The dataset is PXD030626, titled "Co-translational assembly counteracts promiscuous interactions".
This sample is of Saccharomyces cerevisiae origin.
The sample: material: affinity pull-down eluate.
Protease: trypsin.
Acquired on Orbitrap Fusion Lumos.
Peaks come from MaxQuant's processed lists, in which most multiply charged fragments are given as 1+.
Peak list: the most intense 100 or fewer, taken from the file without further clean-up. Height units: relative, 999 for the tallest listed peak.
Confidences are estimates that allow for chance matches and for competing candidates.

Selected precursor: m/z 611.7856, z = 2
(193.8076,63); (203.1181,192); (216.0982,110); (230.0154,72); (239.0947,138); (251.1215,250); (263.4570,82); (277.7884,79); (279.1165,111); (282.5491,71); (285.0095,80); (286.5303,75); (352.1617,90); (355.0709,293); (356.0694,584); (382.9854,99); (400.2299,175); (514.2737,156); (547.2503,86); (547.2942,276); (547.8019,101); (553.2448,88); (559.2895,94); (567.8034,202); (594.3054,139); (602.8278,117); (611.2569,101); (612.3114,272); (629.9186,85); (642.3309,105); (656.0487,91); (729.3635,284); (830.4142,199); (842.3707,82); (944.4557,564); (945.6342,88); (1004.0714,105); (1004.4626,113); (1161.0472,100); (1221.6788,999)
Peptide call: FMNTSQNPQR - 0.99
Formula: C50H79N17O17S
Calculated mass: 1221.5561 Da
Intensity explained: 26%
Backbone bonds with an ion: 6 of 9
From protein: Pre-mRNA-splicing helicase BRR2 (BRR2, P32639)
Protein's organism: Saccharomyces cerevisiae
Observed mass: 1221.557 Da
Order not shown by the fragments: F1-M2, P8-R10
Fragment assignments: 944.4557 = y8, 729.3635 = y6, 251.1215 = a2, 830.4142 = y7, 400.2299 = y3, 514.2737 = y4, 279.1165 = b2, 642.3309 = y5